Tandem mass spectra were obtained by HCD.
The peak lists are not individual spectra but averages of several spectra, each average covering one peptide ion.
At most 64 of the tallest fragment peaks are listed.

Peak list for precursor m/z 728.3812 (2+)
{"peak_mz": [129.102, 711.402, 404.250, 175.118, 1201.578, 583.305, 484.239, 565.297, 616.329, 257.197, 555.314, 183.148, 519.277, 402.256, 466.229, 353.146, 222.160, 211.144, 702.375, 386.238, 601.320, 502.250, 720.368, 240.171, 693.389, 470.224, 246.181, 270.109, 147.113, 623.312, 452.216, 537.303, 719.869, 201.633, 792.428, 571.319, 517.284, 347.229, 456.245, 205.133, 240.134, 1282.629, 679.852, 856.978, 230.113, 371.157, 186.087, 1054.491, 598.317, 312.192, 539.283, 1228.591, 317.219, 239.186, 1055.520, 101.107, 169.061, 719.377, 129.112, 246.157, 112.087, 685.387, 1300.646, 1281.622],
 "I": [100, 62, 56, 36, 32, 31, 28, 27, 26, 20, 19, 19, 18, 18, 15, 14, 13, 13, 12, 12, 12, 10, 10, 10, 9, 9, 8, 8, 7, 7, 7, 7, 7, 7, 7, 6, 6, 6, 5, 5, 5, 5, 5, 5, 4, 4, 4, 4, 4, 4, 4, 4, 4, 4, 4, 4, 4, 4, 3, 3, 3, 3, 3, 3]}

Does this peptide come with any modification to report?
Nope.

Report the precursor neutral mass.
1454.748 Da, calculated as (m/z − 1.00728) × 2.

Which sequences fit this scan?
PLTQEQLEDARR (99%)

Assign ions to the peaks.
ion	m/z
y1+	175.118
y3+	402.256
y4+	517.284
y10++	623.312
y11++	679.852
b2+	211.144
b3+	312.192
b9+	1054.491
y10-NH3+	1228.591
b7-H2O+	792.428
a2+	183.148
prec-H2O++	719.377
prec-NH3++	719.869
imm R-NH3	112.087
imm R	129.112
prec-NH3++ isotope	720.368